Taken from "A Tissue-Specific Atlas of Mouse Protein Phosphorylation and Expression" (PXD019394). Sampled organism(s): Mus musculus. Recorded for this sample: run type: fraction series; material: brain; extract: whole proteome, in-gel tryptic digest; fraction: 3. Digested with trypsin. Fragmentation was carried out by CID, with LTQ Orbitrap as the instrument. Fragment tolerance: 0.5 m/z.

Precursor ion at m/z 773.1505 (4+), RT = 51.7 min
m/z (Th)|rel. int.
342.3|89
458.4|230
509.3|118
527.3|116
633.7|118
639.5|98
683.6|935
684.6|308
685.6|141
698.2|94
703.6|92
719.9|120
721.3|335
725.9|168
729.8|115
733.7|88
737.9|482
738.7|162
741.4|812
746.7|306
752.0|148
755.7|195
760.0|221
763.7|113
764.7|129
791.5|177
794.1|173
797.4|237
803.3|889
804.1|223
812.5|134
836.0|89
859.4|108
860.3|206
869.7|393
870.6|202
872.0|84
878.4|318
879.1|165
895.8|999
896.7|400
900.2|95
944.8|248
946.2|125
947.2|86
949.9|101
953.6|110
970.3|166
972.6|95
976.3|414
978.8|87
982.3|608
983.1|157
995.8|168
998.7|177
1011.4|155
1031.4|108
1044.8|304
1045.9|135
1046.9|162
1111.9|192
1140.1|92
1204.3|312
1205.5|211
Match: KKPQSAVYSTGSSGILLC[+71.0371]EAEGEPQPTIK
Chance of being right: 0.40
Precursor neutral mass: 3088.573 Da
Peak assignments: 683.6 [y_6], 803.3 [b_16++], 741.4 [b_21+++], 869.7 [y_8], 878.4 [b_25+++], 1204.3 [b_23++], 684.6 [y_6 iso1], 746.7 [b_15++], 458.4 [y_4], 870.6 [y_8 iso1], 998.7 [y_9], 1046.9 [b_20++], 1011.4 [b_19++], 812.5 [y_7], 1140.1 [b_22++]